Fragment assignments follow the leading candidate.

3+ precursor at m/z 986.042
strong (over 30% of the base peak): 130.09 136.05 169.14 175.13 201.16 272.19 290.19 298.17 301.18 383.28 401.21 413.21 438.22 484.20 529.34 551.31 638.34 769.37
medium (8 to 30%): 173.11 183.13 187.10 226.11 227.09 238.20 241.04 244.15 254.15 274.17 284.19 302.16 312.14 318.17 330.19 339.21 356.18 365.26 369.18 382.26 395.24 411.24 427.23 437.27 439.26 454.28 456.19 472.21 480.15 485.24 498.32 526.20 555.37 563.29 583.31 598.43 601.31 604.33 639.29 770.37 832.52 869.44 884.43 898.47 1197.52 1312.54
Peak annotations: {"b2+": 201.16, "b3+": 272.19, "b8+ or b16++": 769.37, "b4-H2O+": 383.28, "b4+": 401.21, "y2-H2O+": 226.11, "b6-H2O+": 583.31, "y4-H2O+": 480.15, "a2+": 173.11, "b5+": 472.21, "b2-H2O+": 183.13, "y2+ or a3+": 244.15, "b3-H2O+": 254.15, "b6+": 601.31, "y7++": 427.23, "y3+": 411.24, "b5-H2O+": 454.28, "b9+": 898.47, "y4+": 498.32, "b18++": 869.44}
Best match: EAAEAEPAEPSSPAAEAEGAS(ph)AS(ph)STSS(ph)PK (unlikely) / EAAEAEPAEPSS(ph)PAAEAEGASAS(ph)STSS(ph)PK (unlikely) / EAAEAEPAEPSS(ph)PAAEAEGAS(ph)ASSTSS(ph)PK (unlikely) / EAAEAEPAEPSSPAAEAEGASASS(ph)TS(ph)S(ph)PK (unlikely)

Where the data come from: Sample: Mus musculus. Data were collected on Orbitrap Fusion Lumos. Fragments were measured at unit resolution, so match them within 0.5 m/z.